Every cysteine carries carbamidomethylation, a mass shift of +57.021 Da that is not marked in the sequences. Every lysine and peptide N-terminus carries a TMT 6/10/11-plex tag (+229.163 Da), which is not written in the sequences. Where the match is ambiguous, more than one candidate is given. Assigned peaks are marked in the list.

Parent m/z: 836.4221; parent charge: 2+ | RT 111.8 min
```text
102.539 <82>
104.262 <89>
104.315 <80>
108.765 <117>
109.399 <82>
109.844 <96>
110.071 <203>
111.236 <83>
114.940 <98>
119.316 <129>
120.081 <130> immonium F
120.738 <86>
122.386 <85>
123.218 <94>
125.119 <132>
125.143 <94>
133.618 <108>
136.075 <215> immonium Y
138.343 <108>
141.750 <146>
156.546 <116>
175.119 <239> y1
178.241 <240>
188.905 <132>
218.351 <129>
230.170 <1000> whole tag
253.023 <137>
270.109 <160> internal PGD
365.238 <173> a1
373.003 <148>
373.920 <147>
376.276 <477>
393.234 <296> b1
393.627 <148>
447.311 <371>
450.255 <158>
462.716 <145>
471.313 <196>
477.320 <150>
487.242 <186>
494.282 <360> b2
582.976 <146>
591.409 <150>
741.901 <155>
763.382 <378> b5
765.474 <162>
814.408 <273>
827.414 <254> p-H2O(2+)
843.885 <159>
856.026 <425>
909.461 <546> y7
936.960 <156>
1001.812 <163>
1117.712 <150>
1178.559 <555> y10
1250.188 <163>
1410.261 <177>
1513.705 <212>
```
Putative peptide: YTPGDVLQFSCR
Certainty: 90%
Chemical formula: C71[13C]4H115N18[15N]O22S
Calculated monoisotopic mass: 1670.8289 Da
Precursor mass error: +0.4 ppm
Bond coverage: 4 of 11
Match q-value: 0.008
Taxon: Felis catus
Stretches of unproven order: P3-D5, V6-C11

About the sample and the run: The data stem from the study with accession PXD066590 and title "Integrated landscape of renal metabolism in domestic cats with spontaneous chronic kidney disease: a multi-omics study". The sample is from Felis catus. Recorded for this sample: material: kidney medulla. Digestion of the proteins employed trypsin. The measurements were made on Orbitrap Fusion Lumos.